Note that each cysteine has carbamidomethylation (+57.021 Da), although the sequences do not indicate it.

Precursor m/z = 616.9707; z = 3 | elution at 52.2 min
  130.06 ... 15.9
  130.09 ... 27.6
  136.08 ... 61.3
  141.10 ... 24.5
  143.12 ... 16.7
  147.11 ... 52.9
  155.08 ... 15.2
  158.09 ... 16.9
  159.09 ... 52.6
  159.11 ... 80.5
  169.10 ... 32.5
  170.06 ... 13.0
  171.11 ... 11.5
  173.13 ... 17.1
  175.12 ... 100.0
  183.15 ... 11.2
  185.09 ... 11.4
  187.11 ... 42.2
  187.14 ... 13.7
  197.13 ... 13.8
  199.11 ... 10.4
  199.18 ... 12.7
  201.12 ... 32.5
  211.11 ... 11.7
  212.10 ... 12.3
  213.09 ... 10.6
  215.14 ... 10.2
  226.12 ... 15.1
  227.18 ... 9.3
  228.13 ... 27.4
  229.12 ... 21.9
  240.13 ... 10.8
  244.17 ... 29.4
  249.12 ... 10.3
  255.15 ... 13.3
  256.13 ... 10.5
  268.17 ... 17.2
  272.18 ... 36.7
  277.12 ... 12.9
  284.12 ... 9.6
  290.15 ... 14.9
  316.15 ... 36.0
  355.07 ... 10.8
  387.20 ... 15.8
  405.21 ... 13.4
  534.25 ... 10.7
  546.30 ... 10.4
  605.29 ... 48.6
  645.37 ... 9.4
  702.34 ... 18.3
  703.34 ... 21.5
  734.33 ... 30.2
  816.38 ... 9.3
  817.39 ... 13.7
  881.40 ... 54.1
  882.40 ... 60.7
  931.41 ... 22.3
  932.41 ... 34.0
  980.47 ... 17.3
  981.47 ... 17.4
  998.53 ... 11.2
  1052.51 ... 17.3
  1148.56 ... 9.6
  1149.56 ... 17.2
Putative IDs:
- SVEVAAGSPAVFEAETER (firm, 99%)
Modified residues: none
Calculated monoisotopic mass: 1847.8901 Da
Backbone bonds with an ion: 10 of 17
Protein's organism: Homo sapiens
Precursor neutral mass: 1847.890 Da
Order not fixed by the main ion series: S1-V2, V4-S8, P9-A10, T16-E17
Assignments: 158.09 = y1-NH3; 159.11 = a2; 169.10 = b2-H2O; 175.12 = y1; 187.11 = b2; 256.13 = internal SPA; 268.17 = internal PAV; 316.15 = b3; 387.20 = y3-H2O; 405.21 = y3; 534.25 = y4; 605.29 = y5; 734.33 = y6; 881.40 = y7; 882.40 = y7 M+1; 980.47 = y8; 981.47 = y8 M+1; 1148.56 = y10

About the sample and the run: Species of origin: Homo sapiens. The sample: clinical group: histologically normal; time: fetal; material: heart; extract: SDS-PAGE gel protein fractionation; method: gel fractionation, LTQ Orbitrap Velos; fraction: 08. The peptides result from digestion with trypsin. The method of fragmentation was HCD.